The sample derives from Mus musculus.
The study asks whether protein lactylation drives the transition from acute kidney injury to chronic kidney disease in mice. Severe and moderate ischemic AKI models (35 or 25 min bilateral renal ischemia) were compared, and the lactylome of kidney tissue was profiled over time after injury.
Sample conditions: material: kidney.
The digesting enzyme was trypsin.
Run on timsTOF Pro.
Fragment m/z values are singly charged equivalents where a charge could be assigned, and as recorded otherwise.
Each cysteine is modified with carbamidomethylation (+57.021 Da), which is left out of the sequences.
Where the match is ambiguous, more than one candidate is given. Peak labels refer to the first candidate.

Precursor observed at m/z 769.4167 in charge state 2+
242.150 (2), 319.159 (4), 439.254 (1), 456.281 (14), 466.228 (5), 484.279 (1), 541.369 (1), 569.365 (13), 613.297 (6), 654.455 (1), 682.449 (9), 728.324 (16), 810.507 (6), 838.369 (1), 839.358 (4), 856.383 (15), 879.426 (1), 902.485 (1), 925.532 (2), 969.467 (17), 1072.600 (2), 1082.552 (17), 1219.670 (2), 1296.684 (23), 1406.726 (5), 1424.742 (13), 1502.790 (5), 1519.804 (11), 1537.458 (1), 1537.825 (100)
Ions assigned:
| m/z | ion |
|---|---|
| 1296.68 | y10 |
| 1424.74 | y11 |
| 242.15 | b2 |
| 484.28 | b4 |
| 1406.73 | y11-H2O |
| 456.28 | a4 |
| 1537.83 | parent |
Proposed sequence: LQLEKVYLCTGK[hydroxyisobutyryl], 0.35; alternatively TQLLLTSCFWLR, 0.10
Observed mass: 1536.819 Da